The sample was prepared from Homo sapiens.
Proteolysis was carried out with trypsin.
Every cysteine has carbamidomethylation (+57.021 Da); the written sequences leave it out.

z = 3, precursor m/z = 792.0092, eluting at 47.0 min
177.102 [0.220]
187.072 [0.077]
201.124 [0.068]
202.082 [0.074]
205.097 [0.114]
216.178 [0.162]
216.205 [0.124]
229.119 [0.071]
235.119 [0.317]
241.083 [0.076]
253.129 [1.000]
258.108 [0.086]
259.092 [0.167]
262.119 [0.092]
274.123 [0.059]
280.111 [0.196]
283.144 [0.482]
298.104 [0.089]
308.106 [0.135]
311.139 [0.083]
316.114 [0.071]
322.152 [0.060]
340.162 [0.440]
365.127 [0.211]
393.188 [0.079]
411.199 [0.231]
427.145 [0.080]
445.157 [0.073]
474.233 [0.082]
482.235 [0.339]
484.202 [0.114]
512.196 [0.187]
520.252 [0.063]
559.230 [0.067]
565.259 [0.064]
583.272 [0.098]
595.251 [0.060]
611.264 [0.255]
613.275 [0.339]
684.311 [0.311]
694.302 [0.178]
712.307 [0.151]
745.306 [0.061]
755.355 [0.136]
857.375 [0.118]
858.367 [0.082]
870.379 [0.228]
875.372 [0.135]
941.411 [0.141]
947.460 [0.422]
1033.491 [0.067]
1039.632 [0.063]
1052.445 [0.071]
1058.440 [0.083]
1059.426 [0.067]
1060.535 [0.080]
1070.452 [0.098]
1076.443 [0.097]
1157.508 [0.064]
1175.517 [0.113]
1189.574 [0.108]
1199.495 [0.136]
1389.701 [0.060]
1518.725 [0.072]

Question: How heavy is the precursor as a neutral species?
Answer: A neutral mass of 2373.006 Da follows from (m/z − 1.00728) × 3.

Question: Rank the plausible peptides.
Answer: CFGFVTYSNVEEADAAMAASPH
Posterior probability: 99%

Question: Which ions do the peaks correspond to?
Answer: {"253.129": "y2", "340.162": "y3", "482.235": "y5", "613.275": "y6", "235.119": "y2-H2O", "684.311": "y7", "611.264": "b5", "411.199": "y4", "870.379": "y9", "177.102": "internal-FG-CO", "365.127": "b3", "280.111": "a2", "512.196": "b4", "694.302": "b6-H2O", "259.092": "internal-EE", "712.307": "b6", "941.411": "y10", "1199.495": "y12", "755.355": "y8", "875.372": "b7", "308.106": "b2", "205.097": "internal-FG", "484.202": "a4", "1175.517": "b10", "583.272": "a5", "1070.452": "y11", "1076.443": "b9", "298.104": "internal-EAD-H2O", "258.108": "internal-ADA", "1058.440": "b9-H2O", "393.188": "y4-H2O", "187.072": "internal-AD", "241.083": "internal-EE-H2O", "202.082": "internal-SN", "445.157": "internal-EEAD", "1052.445": "y11-H2O", "229.119": "internal-VE", "316.114": "internal-EAD", "201.124": "internal-VT", "1059.426": "b9-NH3", "1157.508": "b10-H2O", "322.152": "y3-H2O", "274.123": "internal-AAM"}